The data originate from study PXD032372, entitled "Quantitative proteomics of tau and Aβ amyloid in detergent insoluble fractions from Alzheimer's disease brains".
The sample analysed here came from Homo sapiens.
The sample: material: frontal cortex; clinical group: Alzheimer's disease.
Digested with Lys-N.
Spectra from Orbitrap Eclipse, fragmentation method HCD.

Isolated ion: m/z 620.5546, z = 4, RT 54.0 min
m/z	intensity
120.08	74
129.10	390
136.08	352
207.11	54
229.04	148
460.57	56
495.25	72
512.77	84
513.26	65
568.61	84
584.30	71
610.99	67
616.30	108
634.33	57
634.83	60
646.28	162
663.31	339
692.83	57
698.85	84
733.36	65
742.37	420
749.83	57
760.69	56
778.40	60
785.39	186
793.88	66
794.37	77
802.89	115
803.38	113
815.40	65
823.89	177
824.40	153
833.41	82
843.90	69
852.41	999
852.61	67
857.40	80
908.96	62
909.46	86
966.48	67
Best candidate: KAYGENIGYSEKDRFQGRFDV
ID confidence: 90%
PTMs: none
Chemical formula: C110H163N31O35
Theoretical neutral mass: 2478.1928 Da
Precursor mass error: -1.4 ppm
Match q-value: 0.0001
Source protein: Sodium/potassium-transporting ATPase subunit beta-1 (ATP1B1, P05026)
Species: Homo sapiens
Neutral mass: 2478.189 Da
Annotated peaks: y14++ = 852.41, y12++ = 742.37, imm(Y) = 136.08, b6 = 663.31, y13++ = 823.89, b6-NH3 = 646.28, precursor-NH3++++ = 616.30, y15++ 13C = 909.46, y8++ = 512.77, y14+++ = 568.61, y11++ = 698.85, b8 = 833.41, imm(F) = 120.08, y12+++ = 495.25, y14-NH3++ = 843.90, y12-H2O++ = 733.36, b8-H2O = 815.40, y15++ = 908.96, y10++ 13C = 634.83, y10++ = 634.33, y19+++ = 760.69